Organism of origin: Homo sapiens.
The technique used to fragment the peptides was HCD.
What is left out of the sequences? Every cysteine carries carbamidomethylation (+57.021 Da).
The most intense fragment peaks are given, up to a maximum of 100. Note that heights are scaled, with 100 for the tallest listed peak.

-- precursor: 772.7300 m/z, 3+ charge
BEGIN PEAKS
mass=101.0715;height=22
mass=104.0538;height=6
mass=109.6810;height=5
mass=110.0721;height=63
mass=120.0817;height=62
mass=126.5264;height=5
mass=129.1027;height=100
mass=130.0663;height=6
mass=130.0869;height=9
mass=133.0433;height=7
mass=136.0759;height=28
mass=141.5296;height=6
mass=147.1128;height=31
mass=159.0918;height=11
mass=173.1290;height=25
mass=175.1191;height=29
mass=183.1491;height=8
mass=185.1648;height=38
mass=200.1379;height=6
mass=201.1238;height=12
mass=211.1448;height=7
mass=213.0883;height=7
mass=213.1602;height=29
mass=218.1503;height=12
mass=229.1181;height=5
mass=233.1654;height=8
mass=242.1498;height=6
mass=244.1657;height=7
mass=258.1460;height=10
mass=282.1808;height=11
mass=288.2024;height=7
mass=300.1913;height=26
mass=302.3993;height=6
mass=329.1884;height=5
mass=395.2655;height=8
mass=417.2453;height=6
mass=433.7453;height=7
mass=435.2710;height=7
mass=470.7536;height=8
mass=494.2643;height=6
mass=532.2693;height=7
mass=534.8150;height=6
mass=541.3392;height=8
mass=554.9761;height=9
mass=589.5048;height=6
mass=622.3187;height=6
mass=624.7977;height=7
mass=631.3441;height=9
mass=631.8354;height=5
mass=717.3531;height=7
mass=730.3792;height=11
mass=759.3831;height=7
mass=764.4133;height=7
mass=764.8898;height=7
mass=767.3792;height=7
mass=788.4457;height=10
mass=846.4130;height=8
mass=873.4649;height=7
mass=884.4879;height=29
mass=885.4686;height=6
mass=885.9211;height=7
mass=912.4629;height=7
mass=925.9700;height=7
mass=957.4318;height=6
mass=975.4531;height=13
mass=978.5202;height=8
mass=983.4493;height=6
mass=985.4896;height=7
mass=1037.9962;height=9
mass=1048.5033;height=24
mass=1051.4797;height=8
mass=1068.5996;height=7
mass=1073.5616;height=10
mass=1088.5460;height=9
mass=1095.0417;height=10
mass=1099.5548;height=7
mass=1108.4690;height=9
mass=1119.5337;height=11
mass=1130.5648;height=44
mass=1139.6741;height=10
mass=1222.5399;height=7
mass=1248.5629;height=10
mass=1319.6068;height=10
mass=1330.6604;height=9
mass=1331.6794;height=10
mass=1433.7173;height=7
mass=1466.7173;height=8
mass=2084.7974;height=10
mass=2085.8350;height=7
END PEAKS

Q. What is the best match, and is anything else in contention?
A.
- KIDGQQTIIACIESHQFQ(deam)AK [very likely, 95%]

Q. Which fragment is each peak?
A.
| m/z | ion |
|---|---|
| 101.0715 | imm. Q |
| 110.0721 | imm. H |
| 120.0817 | imm. F |
| 129.1027 | y1-H2O |
| 130.0869 | y1-NH3 |
| 133.0433 | imm. C(cam) |
| 147.1128 | y1 |
| 200.1379 | y2-H2O |
| 201.1238 | y2-NH3 |
| 218.1503 | y2 |
| 433.7453 | b8-H2O++ |
| 494.2643 | y4 |
| 534.8150 | b10++ |
| 622.3187 | y5 |
| 624.7977 | y10++ |
| 759.3831 | y6 |
| 764.8898 | y13-NH3++ |
| 846.4130 | y7 |
| 884.4879 | b8 |
| 957.4318 | y8-H2O |
| 975.4531 | y8 |
| 985.4896 | b17++ |
| 1037.9962 | y18++ |
| 1068.5996 | b10 |
| 1088.5460 | y9 |
| 1248.5629 | y10 |
| 1319.6068 | y11 |